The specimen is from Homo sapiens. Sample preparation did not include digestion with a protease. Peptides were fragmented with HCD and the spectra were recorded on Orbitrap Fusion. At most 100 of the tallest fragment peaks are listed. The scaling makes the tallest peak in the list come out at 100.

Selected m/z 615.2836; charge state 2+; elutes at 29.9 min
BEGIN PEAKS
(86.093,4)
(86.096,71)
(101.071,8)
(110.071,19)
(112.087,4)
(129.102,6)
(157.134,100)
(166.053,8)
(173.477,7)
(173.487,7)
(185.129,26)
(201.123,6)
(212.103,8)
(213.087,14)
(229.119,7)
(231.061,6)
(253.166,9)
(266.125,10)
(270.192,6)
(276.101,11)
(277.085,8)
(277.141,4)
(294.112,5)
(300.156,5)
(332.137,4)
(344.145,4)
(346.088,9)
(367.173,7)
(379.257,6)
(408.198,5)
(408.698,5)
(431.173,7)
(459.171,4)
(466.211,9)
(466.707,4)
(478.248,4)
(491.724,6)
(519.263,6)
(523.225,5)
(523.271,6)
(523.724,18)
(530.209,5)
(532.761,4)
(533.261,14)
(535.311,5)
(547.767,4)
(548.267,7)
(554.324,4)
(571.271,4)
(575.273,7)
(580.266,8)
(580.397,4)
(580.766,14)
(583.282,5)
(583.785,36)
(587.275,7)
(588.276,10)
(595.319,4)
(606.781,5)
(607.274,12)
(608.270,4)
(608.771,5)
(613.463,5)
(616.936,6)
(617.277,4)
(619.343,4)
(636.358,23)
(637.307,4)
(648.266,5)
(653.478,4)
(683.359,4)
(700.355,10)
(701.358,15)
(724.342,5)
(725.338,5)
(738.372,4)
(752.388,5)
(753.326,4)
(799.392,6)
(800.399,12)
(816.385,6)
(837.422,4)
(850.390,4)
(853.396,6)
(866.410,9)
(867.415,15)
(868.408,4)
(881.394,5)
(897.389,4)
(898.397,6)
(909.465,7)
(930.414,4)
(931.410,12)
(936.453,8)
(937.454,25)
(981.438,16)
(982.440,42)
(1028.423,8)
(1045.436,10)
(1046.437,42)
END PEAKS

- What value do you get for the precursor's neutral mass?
  1228.553 Da, i.e. (m/z − 1.00728) × 2.

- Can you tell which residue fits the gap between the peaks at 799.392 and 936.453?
  The difference is 137.061, which corresponds to histidine (H), residue mass 137.059.

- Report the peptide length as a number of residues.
  10 amino acid residues.

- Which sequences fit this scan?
  ALDDDIRHQM[Oxidation]
Estimated probability: 99%

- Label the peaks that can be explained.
  a2+ = 157.13; L/I immonium = 86.10; b2+ = 185.13; y5-CH4SO+ = 636.36; H immonium = 110.07; y8-CH4SO+ = 981.44; y2-H2O+ = 276.10; y8+ = 1045.44; y5+ = 700.36; int. DDD = 346.09; y7-CH4SO+ = 866.41; y2-NH3+ = 277.09; Q immonium = 101.07; y1+ = 166.05; y8-NH3+ = 1028.42; b8+ = 936.45; y4+ = 587.28; y3+ = 431.17; y3-CH4SO+ = 367.17; y4-CH4SO+ = 523.27; b7+ = 799.39; b5+ = 530.21; parent-CH4SO++ = 583.28; b3+ = 300.16; y8++ = 523.23; y2+ = 294.11; int. IRHQ = 535.31; y6++ isotope = 408.70; y6++ = 408.20; y7+ = 930.41; b9++ = 532.76; R-NH3 immonium = 112.09; int. LDDD = 459.17; int. LDD = 344.15